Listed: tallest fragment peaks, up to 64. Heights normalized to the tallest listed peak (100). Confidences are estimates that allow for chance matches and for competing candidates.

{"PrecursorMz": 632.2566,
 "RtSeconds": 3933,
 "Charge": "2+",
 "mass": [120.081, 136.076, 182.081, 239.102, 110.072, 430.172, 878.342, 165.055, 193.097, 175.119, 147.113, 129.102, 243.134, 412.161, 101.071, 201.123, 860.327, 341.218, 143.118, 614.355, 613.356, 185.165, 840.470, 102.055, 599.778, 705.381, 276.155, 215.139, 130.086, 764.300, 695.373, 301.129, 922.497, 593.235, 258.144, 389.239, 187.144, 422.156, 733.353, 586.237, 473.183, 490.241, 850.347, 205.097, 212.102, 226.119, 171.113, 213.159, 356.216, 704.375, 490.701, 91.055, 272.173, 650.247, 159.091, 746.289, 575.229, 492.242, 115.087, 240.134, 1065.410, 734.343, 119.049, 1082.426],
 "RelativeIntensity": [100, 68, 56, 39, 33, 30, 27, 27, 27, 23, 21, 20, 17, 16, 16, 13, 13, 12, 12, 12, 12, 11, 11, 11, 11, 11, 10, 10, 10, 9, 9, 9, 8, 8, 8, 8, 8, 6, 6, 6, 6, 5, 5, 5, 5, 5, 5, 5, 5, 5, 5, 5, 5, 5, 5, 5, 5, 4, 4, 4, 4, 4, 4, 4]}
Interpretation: EYHYGNNFGY (confident)
Modified residues: none; Elemental formula: C59H70N14O18; Error: -0.5 ppm; Bonds covered: 6 of 9; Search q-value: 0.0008; Protein: Contactin-1 (Cntn1, P12960); Taxon: Mus musculus; Precursor neutral mass: 1262.499 Da; Cleavage: one end was not made by the enzyme
Labelled peaks: 102.055 is a1 | 110.072 is imm H | 120.081 is imm F | 136.076 is imm Y | 182.081 is y1 | 205.097 is int FG | 239.102 is y2 | 301.129 is int YH | 412.161 is b3-H2O | 430.172 is b3 | 575.229 is b4-H2O | 593.235 is b4 | 746.289 is b6-H2O | 764.300 is b6 | 850.347 is a7 | 860.327 is b7-H2O | 878.342 is b7 | 1065.410 is b9-NH3 | 1082.426 is b9

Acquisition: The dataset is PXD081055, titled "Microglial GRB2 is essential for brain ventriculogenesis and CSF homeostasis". Material from Mus musculus was analysed. Sample details: material: whole brain; genotype: wild type (Grb2 fl/fl control). The digesting enzyme was trypsin. Tandem mass spectra were obtained on Q Exactive Plus by means of HCD fragmentation.